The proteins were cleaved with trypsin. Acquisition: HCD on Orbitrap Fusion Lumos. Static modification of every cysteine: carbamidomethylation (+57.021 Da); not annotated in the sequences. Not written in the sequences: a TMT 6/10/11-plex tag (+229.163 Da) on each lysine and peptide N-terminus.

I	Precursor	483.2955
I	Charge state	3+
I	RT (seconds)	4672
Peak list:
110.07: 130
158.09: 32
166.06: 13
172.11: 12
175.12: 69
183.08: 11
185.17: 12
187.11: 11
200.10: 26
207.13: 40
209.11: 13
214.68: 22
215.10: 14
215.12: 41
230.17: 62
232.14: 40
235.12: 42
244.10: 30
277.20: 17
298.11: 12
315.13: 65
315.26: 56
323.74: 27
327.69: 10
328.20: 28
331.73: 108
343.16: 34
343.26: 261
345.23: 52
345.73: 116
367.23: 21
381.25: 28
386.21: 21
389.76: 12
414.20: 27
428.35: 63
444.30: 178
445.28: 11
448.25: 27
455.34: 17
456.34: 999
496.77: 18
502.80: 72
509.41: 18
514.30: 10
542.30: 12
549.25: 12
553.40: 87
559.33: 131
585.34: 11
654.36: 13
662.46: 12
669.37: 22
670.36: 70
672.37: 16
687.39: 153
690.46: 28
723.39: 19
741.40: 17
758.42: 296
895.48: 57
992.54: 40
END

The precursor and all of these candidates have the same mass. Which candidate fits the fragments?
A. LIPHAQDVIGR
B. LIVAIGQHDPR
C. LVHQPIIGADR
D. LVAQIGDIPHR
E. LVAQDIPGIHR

Candidate A.

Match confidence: 0.99
Peak identities: Imm-H (110.07); y1-17 (158.09); internal AQ-28 (172.11); y1 (175.12); internal DV-28 (187.11); internal AQ (200.10); internal PH-28 (207.13); internal HA (209.11); internal DV (215.10); y2-17 (215.12); cleaved tag (230.17); y2 (232.14); internal PH (235.12); internal QD (244.10); internal AQD (315.13); a1 (315.26); y3-17 (328.20); internal QDV (343.16); b1 (343.26); y3 (345.23); b4^2 (345.73); b5^2 (381.25); internal AQDV (414.20); a2 (428.35); y4 (444.30); b6^2 (445.28); y8^2 (448.25); b2 (456.34); y9^2 (496.77); b7^2 (502.80); y5-17 (542.30); internal PHAQD (549.25); b3 (553.40); y5 (559.33); a4 (662.46); y6-18 (669.37); y6-17 (670.36); y6 (687.39); b4 (690.46); y7-17 (741.40); y7 (758.42); y8 (895.48); y9 (992.54)